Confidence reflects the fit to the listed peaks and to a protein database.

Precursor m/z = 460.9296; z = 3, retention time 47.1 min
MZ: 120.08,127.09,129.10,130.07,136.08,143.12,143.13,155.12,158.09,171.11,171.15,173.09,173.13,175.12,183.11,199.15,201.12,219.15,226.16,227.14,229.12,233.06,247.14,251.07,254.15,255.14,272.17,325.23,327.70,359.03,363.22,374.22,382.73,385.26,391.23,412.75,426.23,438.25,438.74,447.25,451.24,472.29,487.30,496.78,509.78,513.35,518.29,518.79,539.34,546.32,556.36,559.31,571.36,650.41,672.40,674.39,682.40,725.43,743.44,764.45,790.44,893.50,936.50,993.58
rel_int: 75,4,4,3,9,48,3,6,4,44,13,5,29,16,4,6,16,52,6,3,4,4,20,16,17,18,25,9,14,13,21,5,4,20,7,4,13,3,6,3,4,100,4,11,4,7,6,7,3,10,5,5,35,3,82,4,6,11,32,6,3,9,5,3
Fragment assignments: -
Call: no confident match
Observed mass: 1379.767 Da

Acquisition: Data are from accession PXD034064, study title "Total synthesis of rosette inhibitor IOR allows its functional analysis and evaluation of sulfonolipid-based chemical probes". The digestion used trypsin.